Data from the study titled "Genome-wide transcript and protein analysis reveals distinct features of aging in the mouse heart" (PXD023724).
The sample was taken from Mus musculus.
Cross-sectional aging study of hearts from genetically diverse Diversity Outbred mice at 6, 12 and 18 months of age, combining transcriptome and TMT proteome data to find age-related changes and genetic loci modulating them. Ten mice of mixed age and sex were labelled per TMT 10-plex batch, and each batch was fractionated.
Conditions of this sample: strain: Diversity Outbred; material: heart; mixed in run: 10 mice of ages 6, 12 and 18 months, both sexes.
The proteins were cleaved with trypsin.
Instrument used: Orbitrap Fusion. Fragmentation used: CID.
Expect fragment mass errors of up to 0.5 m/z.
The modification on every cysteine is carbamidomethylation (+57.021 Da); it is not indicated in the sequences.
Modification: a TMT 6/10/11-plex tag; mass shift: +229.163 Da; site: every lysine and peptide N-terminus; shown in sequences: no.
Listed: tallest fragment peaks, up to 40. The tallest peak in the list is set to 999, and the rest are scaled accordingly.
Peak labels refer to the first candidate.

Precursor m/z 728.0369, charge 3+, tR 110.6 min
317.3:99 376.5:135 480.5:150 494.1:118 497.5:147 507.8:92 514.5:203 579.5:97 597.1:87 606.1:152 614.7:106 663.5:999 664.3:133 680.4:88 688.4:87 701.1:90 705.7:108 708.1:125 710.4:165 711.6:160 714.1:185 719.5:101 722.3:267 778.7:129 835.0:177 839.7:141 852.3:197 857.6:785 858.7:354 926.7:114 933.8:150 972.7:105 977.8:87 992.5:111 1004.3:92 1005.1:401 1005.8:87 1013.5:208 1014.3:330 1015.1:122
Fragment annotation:
514.5,y4
857.6,y7 +ETI
688.4,y12^2
852.3,y15^2 +VMP
933.8,y16^2 +Y
317.3,b1 +S
480.5,b2 +Y
579.5,b3 +V
992.5,b7
663.5,b10^2 +PVD(na)
778.7,b12^2 +ET
835.0,b13^2 +I
710.4,b4 or y6-18
722.3,parent-18^3
858.7,y7 isotope
Top candidate: SYVMPNAPVDETIPLER, carrying a sodium ion in place of a proton (+21.982 Da) at an undetermined site
Probability: 0.90
Lower-ranked matches: nothing close
Species: Mus musculus